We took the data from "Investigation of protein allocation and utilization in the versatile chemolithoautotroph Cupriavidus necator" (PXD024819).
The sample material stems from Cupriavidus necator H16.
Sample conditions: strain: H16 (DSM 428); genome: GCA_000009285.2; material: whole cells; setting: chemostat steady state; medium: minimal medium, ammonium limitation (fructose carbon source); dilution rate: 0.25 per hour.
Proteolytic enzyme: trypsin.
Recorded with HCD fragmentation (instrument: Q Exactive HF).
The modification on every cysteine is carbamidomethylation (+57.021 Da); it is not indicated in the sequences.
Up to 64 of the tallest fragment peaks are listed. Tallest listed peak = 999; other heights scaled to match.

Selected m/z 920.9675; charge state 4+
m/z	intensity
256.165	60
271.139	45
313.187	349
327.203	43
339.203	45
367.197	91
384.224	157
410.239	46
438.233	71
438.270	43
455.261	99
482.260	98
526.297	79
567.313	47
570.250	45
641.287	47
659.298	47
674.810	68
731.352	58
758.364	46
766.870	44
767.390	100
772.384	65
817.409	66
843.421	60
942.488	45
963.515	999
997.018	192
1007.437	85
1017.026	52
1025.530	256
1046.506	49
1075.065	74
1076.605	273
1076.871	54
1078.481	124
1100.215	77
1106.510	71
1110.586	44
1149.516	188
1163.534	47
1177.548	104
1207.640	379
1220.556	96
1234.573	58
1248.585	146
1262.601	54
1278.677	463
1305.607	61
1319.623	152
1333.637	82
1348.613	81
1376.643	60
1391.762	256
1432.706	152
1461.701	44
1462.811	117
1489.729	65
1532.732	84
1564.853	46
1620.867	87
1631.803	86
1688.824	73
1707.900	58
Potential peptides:
  AQLAAAYSDDRADIAVGPTSSGTALAMLPVAEEYKK - 0.99
Chemical formula: C160H258N42O55S
Error: +0.1 ppm
Share of listed intensity explained: 67%
Taxon: Cupriavidus necator
Neutral mass: 3679.841 Da
Order taken from the database: A1-L3, Y7-D13, P18-S20, G22-A24, P29-V30, A31-E32, Y34-K36
Fragment assignments:
438.270 y3
567.313 y4
767.390 y6
963.515 y8
482.260 y8++
1076.605 y9
1207.640 y10
1278.677 y11
1391.762 y12
1620.867 y15
1707.900 y16
997.018 y19++
1025.530 y20++
1075.065 y21++
1110.586 y22++
313.187 b3
384.224 b4
455.261 b5
526.297 b6
1348.613 b13
674.810 b13++
1461.701 b14
731.352 b14++
1532.732 b15
766.870 b15++
1631.803 b16
1688.824 b17
1017.026 y20-NH3++
367.197 b4-NH3
438.233 b5-NH3
758.364 b15-NH3++
256.165 internal-LAA
327.203 internal-LAAA